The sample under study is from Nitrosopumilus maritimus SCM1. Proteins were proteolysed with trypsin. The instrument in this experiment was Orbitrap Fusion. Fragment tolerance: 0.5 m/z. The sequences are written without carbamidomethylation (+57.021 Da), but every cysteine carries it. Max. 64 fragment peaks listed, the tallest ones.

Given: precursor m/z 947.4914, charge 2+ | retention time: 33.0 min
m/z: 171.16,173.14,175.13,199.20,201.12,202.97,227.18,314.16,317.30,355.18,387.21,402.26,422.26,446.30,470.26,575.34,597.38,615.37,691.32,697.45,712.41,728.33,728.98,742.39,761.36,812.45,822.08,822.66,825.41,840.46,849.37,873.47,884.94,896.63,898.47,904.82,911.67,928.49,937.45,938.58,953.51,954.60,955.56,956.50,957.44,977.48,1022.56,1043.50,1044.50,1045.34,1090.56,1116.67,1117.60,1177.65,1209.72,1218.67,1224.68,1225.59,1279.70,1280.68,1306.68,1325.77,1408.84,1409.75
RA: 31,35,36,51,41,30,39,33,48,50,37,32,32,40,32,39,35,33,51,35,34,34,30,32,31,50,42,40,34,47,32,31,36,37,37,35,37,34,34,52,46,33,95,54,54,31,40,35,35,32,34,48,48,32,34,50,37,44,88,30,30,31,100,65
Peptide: VATTIEYYIQHEGTIR (prob. 99%)
Modifications: none | Chemical formula: C85H132N22O27 | Theoretical neutral mass: 1892.9632 Da | Error: +2.6 ppm | Explained intensity: 31% | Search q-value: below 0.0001 | Protein match: Copper amine oxidase-like protein (Nmar_0471, A9A181) | Residues: 465-480 | Organism: Nitrosopumilus maritimus | Neutral mass: 1892.968 Da
Peak annotations: b2 (171.16), y1 (175.13), b4-18 (355.18), y4 (446.30), y5 (575.34), b6-18 (597.38), b6 (615.37), y6 (712.41), y7 (840.46), precursor-18^2+ (938.58), y8 (953.51), y8 13C (954.60), y9 (1116.67), y10 (1279.70), y10 13C (1280.68), y11 (1408.84), y11 13C (1409.75)